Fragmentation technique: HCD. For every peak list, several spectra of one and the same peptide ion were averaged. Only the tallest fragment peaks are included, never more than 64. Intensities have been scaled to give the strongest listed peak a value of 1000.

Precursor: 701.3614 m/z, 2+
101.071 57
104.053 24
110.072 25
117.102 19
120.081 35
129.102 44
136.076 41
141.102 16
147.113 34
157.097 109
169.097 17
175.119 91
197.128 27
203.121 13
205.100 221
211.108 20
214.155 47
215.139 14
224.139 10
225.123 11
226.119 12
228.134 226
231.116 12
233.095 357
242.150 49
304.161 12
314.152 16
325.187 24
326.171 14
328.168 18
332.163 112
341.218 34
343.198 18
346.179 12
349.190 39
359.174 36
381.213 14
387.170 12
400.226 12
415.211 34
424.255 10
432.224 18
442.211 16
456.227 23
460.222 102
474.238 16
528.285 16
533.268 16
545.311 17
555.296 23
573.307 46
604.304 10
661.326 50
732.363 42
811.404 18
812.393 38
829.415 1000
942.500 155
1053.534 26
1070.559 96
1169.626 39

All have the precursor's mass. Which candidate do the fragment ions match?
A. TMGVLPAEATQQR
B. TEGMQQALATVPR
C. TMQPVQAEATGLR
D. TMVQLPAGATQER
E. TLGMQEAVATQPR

Selected: D, TMVQLPAGATQER. Series b and y, matched ions: 4 for A, 1 for B, 3 for C, 16 for D and 3 for E.

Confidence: 0.99
Explained peaks: [(829.415, "y8"), (233.095, "b2"), (228.134, "VQ internal"), (205.100, "a2"), (942.500, "y9"), (332.163, "b3"), (460.222, "b4"), (1070.559, "y10"), (175.119, "y1"), (101.071, "immonium Q"), (661.326, "y6"), (242.150, "QL internal"), (214.155, "QL-CO internal"), (573.307, "b5"), (732.363, "y7"), (1169.626, "y11"), (812.393, "y8-NH3"), (359.174, "MVQ internal"), (341.218, "VQL internal"), (415.211, "y8^2"), (1053.534, "y10-NH3"), (104.053, "immonium M"), (555.296, "b5-H2O"), (432.224, "y3"), (811.404, "y8-H2O"), (545.311, "a5"), (169.097, "PA internal"), (533.268, "y4"), (442.211, "b4-H2O"), (314.152, "b3-H2O"), (141.102, "PA-CO internal"), (203.121, "MV-CO internal"), (231.116, "MV internal"), (226.119, "PAG internal"), (304.161, "y2"), (604.304, "y5")]